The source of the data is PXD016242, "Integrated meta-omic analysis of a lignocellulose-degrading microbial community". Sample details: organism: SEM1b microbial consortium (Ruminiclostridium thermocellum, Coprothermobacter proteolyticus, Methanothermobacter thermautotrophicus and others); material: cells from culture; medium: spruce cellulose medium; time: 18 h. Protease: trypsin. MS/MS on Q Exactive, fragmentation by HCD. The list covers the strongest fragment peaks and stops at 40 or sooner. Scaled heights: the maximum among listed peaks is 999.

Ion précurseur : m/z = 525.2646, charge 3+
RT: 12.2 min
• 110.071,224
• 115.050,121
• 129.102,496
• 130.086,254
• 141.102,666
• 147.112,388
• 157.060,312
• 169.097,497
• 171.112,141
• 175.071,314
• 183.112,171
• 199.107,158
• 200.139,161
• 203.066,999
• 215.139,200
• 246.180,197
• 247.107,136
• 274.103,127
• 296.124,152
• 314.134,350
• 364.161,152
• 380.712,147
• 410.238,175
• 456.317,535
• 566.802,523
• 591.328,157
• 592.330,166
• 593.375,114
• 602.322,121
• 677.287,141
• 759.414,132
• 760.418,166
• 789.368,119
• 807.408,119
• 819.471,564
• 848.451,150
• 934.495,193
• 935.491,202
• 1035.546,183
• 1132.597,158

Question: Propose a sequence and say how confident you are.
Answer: SDAPAPTDPEHPLVK
Certainty: 99%
Alternatives: none close

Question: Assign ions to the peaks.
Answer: 147.112 (y1) | 246.180 (y2) | 456.317 (y4) | 593.375 (y5) | 819.471 (y7) | 410.238 (y7^2+) | 934.495 (y8) | 1035.546 (y9) | 1132.597 (y10) | 566.802 (y10^2+) | 602.322 (y11^2+) | 203.066 (b2) | 274.103 (b3) | 129.102 (y1-H2O) | 130.086 (y1-NH3) | 175.071 (a2) | 141.102 (AP-CO internal) | 169.097 (AP internal) | 171.112 (PT-CO internal) | 199.107 (PT internal) | 296.124 (PTD-H2O internal) | 314.134 (PTD internal) | 364.161 (PEH internal) | 677.287 (PTDPEH internal) | 110.071 (immonium H) | 935.491 (y8 iso1)

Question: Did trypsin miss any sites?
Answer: There are none.